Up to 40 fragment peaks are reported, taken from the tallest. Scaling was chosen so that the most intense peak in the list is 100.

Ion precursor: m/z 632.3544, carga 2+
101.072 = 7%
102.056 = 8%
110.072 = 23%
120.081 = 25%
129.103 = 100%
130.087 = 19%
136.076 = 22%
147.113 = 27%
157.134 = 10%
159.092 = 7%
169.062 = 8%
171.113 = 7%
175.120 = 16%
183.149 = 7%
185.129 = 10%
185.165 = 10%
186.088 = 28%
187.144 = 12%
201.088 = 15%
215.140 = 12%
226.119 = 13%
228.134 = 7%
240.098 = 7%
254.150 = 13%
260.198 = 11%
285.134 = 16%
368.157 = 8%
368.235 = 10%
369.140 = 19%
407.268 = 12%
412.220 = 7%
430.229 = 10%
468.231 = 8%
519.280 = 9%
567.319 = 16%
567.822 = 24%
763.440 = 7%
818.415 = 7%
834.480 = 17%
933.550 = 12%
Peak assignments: immonium E (102.06), immonium F (120.08), y_1-H2O (129.10), y_1-NH3 (130.09), y_1 (147.11), y_2 (260.20), y_3 (407.27), b_4-H2O (412.22), b_4 (430.23), y_4-NH3 (519.28), y_6 (763.44), y_7 (834.48), y_8 (933.55)
Candidate peptides:
#1 SDKVANLEFLK | confident
Modified residues: none | Chemical formula: C57H94N14O18 | Matched intensity: 44% | Protein: Eukaryotic translation initiation factor 3 subunit E (int-6, Q7S519) | Location: 125-135 | Observed mass: 1262.694 Da | Order not shown by the fragments: S1-K3, N6-E8

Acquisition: Organism of origin: Neurospora crassa. Recorded for this sample: strain: FGSC 2489; genotype: wild type; medium: Vogel's salts, pre-grown on 2% sucrose; treatment: D-xylose; dose: 2 mM; time: 2 minute. The protein sample was treated with trypsin for digestion. The instrument in this experiment was Q Exactive.